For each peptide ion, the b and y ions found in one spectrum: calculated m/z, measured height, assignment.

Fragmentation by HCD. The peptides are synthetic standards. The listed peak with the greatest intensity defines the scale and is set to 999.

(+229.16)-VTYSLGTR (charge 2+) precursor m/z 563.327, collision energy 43
(175.119 999)[y1] (276.167 90)[y2] (329.239 579)[b1] (333.188 150)[y3] (430.286 440)[b2] (446.272 110)[y4]
(533.304 140)[y5] (593.350 460)[b3] (680.382 819)[b4] (696.367 150)[y6] (793.466 130)[b5] (797.415 330)[y7]
(850.487 160)[b6] (951.535 110)[b7]

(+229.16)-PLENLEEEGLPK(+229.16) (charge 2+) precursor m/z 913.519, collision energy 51
(327.223 200)[b1] (376.276 669)[y1] (440.307 849)[b2] (473.328 999)[y2] (569.350 929)[b3] (643.434 20)[y4]
(683.393 859)[b4] (796.477 160)[b5] (925.519 150)[b6] (1054.562 50)[b7] (1183.604 10)[b8]

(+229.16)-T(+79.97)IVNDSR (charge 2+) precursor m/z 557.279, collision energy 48
(175.119 220)[y1] (262.151 999)[y2] (377.178 20)[y3] (411.184 30)[b1] (491.221 30)[y4] (590.289 50)[y5]
(703.373 20)[y6]

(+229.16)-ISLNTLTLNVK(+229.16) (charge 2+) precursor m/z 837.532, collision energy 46
(343.254 999)[b1] (376.276 819)[y1] (430.286 999)[b2] (475.344 310)[y2] (543.370 370)[b3] (589.387 280)[y3]
(657.413 669)[b4] (702.471 150)[y4] (758.461 470)[b5] (803.519 110)[y5] (871.545 260)[b6] (972.593 130)[b7]
(1199.720 50)[b9]

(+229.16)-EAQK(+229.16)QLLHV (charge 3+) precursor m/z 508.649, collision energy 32
(255.145 340)[y2] (359.213 10)[b1] (368.229 30)[y3] (458.287 100)[b4++] (522.316 350)[b5++] (578.858 689)[b6++]
(635.400 999)[b7++] (703.930 30)[b8++]

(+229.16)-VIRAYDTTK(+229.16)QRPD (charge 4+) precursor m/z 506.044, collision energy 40
(231.098 548)[y2] (299.716 226)[b3++] (329.239 387)[b1] (335.234 32)[b4++] (416.766 64)[b5++] (442.323 193)[b2]
(474.279 999)[b6++] (487.285 64)[y6++] (502.973 354)[b9+++] (524.803 97)[b7++] (537.809 838)[y7++] (545.659 290)[b10+++]
(564.979 97)[y12+++] (575.327 64)[b8++] (595.322 516)[y8++] (676.854 258)[y9++] (712.373 290)[y10++] (790.423 64)[y11++]

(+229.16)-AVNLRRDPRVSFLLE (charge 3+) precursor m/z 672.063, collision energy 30
(470.306 182)[b6++] (527.820 999)[b7++] (960.551 454)[y8]

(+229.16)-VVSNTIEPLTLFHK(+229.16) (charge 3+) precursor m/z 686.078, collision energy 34
(257.171 509)[y2++] (329.239 137)[b1] (330.705 255)[y3++] (376.276 744)[y1] (387.247 118)[y4++] (428.307 157)[b2]
(437.771 196)[y5++] (494.313 59)[y6++] (513.335 999)[y2] (515.339 137)[b3] (542.839 392)[y7++] (607.361 20)[y8++]
(629.382 235)[b4] (660.403 705)[y3] (714.427 39)[y10++] (730.430 744)[b5] (773.487 235)[y4] (843.514 313)[b6]
(874.535 235)[y5] (972.556 999)[b7] (987.619 78)[y6] (1084.672 235)[y7] (1213.714 78)[y8]

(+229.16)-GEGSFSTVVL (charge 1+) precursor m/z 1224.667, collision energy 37
(231.170 20)[y2] (287.192 300)[b1] (416.234 619)[b2] (473.256 400)[b3] (560.288 999)[b4] (707.356 649)[b5]
(794.388 939)[b6] (895.436 989)[b7] (994.504 370)[b8] (1093.573 130)[b9]

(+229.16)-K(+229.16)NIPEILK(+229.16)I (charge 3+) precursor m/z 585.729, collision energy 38
(294.218 90)[b1++] (351.239 779)[b2++] (407.781 999)[b3++] (456.308 30)[b4++] (471.315 60)[y6++] (489.360 300)[y2]
(520.829 549)[b5++] (577.371 270)[b6++] (587.428 50)[b1] (602.444 340)[y3] (633.913 150)[b7++] (701.471 140)[b2]
(715.528 200)[y4] (814.555 110)[b3] (844.570 100)[y5] (941.623 659)[y6] (1040.651 40)[b5] (1054.707 20)[y7]
(1153.734 40)[b6] (1168.750 20)[y8] (1266.819 30)[b7]

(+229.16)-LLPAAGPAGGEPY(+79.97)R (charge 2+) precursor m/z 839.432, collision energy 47
(175.119 220)[y1] (343.254 999)[b1] (418.149 20)[y2] (456.338 280)[b2] (515.201 260)[y3] (553.391 20)[b3]
(624.428 60)[b4] (695.465 20)[b5] (701.265 20)[y5] (752.487 50)[b6] (758.287 50)[y6] (829.324 30)[y7]
(926.377 20)[y8] (983.398 20)[y9] (1054.435 20)[y10] (1222.525 30)[y12]

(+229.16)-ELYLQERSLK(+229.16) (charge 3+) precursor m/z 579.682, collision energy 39
(359.213 559)[b1] (366.750 390)[y4++] (376.276 709)[y1] (431.271 60)[y5++] (472.297 649)[b2] (489.360 330)[y2]
(495.301 60)[y6++] (551.843 100)[y7++] (576.392 719)[y3] (581.327 240)[b7++] (624.843 80)[b8++] (633.374 170)[y8++]
(635.360 999)[b3] (681.385 80)[b9++] (689.916 440)[y9++] (732.493 20)[y4] (748.444 440)[b4] (876.503 180)[b5]
(989.594 20)[y6] (1005.545 100)[b6] (1102.678 30)[y7] (1265.741 20)[y8]

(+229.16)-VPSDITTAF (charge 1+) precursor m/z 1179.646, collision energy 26
(329.239 909)[b1] (426.291 20)[b2] (513.323 80)[b3] (628.350 959)[b4] (741.434 579)[b5] (842.482 460)[b6]
(851.415 999)[y8] (943.530 559)[b7] (1014.567 919)[b8]